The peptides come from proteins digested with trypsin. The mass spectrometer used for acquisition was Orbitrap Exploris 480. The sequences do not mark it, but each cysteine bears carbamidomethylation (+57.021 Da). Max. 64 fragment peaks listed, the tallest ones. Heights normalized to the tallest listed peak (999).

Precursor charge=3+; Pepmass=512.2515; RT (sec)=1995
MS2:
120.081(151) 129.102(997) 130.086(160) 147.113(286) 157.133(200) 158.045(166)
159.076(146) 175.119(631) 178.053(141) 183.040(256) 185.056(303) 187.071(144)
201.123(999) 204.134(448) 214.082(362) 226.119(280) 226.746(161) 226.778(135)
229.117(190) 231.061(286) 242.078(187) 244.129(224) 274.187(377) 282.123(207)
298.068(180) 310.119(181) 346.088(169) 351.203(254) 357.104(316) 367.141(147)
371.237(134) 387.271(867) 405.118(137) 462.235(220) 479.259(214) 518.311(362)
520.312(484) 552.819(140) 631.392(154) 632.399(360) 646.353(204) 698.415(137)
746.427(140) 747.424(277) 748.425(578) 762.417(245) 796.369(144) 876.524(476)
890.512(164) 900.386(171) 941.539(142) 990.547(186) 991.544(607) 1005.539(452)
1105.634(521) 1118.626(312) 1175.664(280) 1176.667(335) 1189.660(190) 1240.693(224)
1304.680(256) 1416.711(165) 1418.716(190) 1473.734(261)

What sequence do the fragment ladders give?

For precursor m/z 512.2515 and charge 3+: neutral mass 1533.733 Da.

Starting from water plus a proton (19.018), the y series reads from the C-terminus:
y1 175.119: +156.101 = R
y2 274.187: +99.068 = V
y3 387.271: +113.084 = L/I
y(n) 762.417: +375.146 = a gap, not read here
y(n) 890.512: +128.095 = K
y(n) 1005.539: +115.027 = D
y(n) 1118.626: +113.087 = L/I
y(n) 1189.660: +71.034 = A
y(n) 1304.680: +115.020 = D
Remainder from the last y ion to MH+: 230.06 = tentatively D + D

In the b series, reading runs from the N-terminus and begins at a proton (1.007):
b2 231.061: +230.054 = tentatively D + D
b3 346.088: +115.027 = D

So far the sequence reads (230.054 Da)DALDK(375.146 Da)LVR, with masses in place of the unread parts. L = Leu or Ile.

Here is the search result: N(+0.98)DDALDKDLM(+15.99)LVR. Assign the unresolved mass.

230.054 Da is N(+0.98)D, whose residues add up to 230.054.
375.146 Da is DLM(+15.99), whose residues add up to 375.146.
The whole peptide comes to 1533.734 Da, against 1533.733 measured.

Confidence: probable, 95%
Identified fragments: 175.119 (y1); 231.061 (b2); 274.187 (y2); 346.088 (b3); 387.271 (y3); 698.415 (y6-CH4SO); 762.417 (y6); 890.512 (y7); 941.539 (y8-CH4SO); 1005.539 (y8); 1118.626 (y9); 1189.660 (y10); 1240.693 (y11-CH4SO); 1304.680 (y11)